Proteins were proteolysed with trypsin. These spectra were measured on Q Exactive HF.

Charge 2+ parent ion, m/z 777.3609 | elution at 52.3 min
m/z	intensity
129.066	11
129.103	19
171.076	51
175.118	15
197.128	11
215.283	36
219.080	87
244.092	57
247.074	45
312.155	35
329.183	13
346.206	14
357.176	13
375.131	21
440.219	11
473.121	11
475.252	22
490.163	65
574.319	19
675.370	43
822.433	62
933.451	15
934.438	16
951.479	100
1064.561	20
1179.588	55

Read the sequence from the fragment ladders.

Taking the precursor at m/z 777.3609 with its charge of 2+, we get a neutral mass of 1552.707 Da.

The y ladder begins at 19.018 (water plus a proton) and is read from the C-terminus:
y? 346.206: +327.188 = residues not identified by this step
y? 475.252: +129.046 = E
y? 574.319: +99.067 = V
y? 675.370: +101.051 = T
y? 822.433: +147.063 = F
y? 951.479: +129.046 = E
y? 1064.561: +113.082 = L/I
y? 1179.588: +115.027 = D
Beyond the last y ion, up to the whole peptide (MH+): 374.13 = residues not identified by this step

For the b series, read from the N-terminus and start from a proton (1.007):
b2 247.074: +246.067 = a gap, perhaps D + M
b3 375.131: +128.057 = Q
b4 490.163: +115.032 = D

Putting the steps together: <246.067>QDLEFTVE<327.188>. This is not a full sequence. Leu and Ile weigh the same, so both are written L.

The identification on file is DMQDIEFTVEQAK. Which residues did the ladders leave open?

The gap of 246.067 is DM, calculated 246.067.
The gap of 327.188 is QAK, calculated 327.191.
The whole peptide comes to 1552.708 Da, against 1552.707 measured.

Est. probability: 99%
Fragment matches: y1-H2O 129.103, a2 219.080, internal QD 244.092, b2 247.074, y3-NH3 329.183, y3 346.206, internal QDI 357.176, b3 375.131, y4 475.252, b4 490.163, y5 574.319, y6 675.370, y7 822.433, y8-NH3 934.438, y8 951.479, y9 1064.561, y10 1179.588